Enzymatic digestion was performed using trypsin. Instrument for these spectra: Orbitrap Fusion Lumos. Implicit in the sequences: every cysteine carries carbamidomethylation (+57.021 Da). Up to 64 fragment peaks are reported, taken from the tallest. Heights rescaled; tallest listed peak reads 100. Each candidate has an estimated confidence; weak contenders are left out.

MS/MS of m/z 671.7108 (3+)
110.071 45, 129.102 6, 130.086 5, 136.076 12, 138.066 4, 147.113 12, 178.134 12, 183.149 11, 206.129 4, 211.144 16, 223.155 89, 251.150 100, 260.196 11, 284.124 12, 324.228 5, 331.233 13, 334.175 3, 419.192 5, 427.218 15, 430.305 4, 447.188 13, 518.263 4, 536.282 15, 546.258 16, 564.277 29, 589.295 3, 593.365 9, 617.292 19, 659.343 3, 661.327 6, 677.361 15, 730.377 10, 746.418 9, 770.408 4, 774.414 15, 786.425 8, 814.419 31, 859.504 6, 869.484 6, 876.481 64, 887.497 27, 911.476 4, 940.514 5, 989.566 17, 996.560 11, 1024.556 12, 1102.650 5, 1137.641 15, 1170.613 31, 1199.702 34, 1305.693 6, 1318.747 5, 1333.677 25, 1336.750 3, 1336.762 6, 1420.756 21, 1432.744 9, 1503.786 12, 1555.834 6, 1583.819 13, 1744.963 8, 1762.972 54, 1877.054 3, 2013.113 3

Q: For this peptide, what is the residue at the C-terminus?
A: K = lysine.

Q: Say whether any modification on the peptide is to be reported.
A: No reportable modification.

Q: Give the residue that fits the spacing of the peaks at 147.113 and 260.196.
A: Gap 113.083: leucine or isoleucine (L/I), residue mass 113.084.

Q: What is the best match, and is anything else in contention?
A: HLPTLDHPIIPADYVAIK
Posterior probability: 95%
Could also be: HLPTDLHPIIPADYVAIK (prob. 5%)
The peaks leave doubt about the order of one residue pair.

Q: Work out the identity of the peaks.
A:
110.071,Imm-H
129.102,y1-H2O+
130.086,y1-NH3+
136.076,Imm-Y
147.113,y1+
183.149,internal LP-CO
211.144,internal LP
223.155,a2+
251.150,b2+
260.196,y2+
284.124,internal PAD
324.228,internal PII
331.233,y3+
334.175,internal YVA
427.218,internal PTLD
430.305,y4+
447.188,internal PADY
546.258,internal PADYV
564.277,internal PTLDH
593.365,y5+
617.292,internal PADYVA
661.327,internal PTLDHP
677.361,b6+
786.425,a7+
814.419,b7+
876.481,y8+
911.476,b8+
989.566,y9+
996.560,a9+
1024.556,b9+
1102.650,y10+
1137.641,b10+
1199.702,y11+
1318.747,y12-H2O+
1336.762,y12+
1420.756,b13+
1555.834,a14+
1583.819,b14+
1744.963,y16-H2O+
1762.972,y16+
2013.113,precursor+

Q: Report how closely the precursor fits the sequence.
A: Using the theoretical m/z of 671.7104, one obtains an error of +0.5 ppm.

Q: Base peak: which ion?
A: m/z 251.150 = b2+; the first 2 residues (HL), charge 1+.

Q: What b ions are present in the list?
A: b2, b6, b7, b8, b9, b10, b13 and b14.

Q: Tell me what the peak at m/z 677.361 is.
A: m/z: 677.361 | Ion: b6+ | Description: the first 6 residues (HLPTLD), charge 1+